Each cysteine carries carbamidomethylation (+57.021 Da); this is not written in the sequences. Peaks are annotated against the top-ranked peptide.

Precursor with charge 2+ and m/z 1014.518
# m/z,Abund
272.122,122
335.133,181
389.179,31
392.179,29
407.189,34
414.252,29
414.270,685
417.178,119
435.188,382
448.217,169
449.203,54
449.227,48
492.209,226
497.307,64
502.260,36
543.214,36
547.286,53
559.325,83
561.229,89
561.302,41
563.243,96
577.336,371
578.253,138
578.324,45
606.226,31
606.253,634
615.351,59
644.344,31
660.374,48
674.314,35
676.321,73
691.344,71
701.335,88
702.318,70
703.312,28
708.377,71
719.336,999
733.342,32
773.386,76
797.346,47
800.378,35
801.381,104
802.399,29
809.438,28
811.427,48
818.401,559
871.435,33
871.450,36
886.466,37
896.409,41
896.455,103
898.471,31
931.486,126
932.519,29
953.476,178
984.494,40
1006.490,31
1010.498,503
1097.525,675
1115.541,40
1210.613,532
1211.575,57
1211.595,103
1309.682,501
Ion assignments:
* 414.27 = y4
* 577.34 = y5 +Y
* 708.38 = y6 +M
* 896.46 = y8 +ST
* 953.48 = y9 +G
* 1010.50 = y10 +G
* 1097.53 = y11 +S
* 1210.61 = y12 +L
* 1309.68 = y13 +V
* 272.12 = b2 +[Carbamyl]-DL
* 435.19 = b3 +Y
* 492.21 = b4 +G
* 606.25 = b5 +N
* 719.34 = b6 +I
* 818.40 = b7 +V
* 931.49 = b8 +L
* 691.34 = y6-NH3
* 417.18 = b3-H2O
* 701.34 = b6-H2O
* 702.32 = b6-NH3
* 801.38 = b7-NH3
* 1115.54 = b11-NH3
* 407.19 = a3
* 578.25 = a5
* 335.13 = internal YGN
* 448.22 = internal LYGN
Leading candidate: [Carbamyl]-DLYGNIVLSGGSTMYPGLK
Match probability: 85%
PTMs: carbamylation on the N-terminus
Theoretical neutral mass: 2027.0034 Da
Bond coverage: 13 of 18
Taxon: Candidatus Lokiarchaeum

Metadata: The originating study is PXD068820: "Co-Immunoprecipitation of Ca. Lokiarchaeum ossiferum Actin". Species of origin: Candidatus Lokiarchaeum ossiferum. Experimental condition: material: formaldehyde-crosslinked cell lysate; treatment: anti-Lokiactin antibody pull-down; extract: immunoprecipitation, on-bead digest. Protease used: trypsin. The instrument in this experiment was timsTOF HT.